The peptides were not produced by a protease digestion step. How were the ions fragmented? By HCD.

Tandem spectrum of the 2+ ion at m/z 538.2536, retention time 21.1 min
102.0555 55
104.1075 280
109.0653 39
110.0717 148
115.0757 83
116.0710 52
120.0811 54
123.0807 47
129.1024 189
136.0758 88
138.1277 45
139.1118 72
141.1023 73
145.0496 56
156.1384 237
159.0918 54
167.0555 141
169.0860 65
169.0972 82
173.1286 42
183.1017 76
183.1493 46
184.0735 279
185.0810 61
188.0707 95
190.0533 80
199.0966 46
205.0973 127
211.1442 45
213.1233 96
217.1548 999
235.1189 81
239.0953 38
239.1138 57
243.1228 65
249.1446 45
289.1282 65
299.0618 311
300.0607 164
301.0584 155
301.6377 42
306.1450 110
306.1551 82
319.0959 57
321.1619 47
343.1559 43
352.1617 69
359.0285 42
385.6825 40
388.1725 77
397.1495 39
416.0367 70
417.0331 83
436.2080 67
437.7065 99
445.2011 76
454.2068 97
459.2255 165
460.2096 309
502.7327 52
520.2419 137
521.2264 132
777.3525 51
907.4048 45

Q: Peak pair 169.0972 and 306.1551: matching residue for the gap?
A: The interval measures 137.0579 and matches histidine (H), residue mass 137.0589.

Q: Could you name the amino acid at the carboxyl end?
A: W, that is, tryptophan.

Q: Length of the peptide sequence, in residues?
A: Its length is 9 residues.

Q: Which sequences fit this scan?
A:
  APHTPHETW | 99%

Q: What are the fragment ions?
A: Imm-E 102.0555; Imm-H 110.0717; a2 141.1023; Imm-W 159.0918; b2 169.0972; y1 205.0973; y2 306.1450; b3 306.1551; b6(2+) 321.1619; b7(2+) 385.6825; b8(2+) 436.2080; y7-H2O(2+) 445.2011; y7(2+) 454.2068; y8(2+) 502.7327; y7 907.4048

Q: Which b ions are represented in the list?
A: b2, b3, b6, b7 and b8.

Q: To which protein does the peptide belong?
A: Cold shock domain-containing protein C2 (Csdc2, Q91YQ3), residues 139 to 147.

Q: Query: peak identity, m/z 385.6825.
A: That's b7(2+) at m/z 385.6825, in other words the first 7 residues (APHTPHE), charge 2+.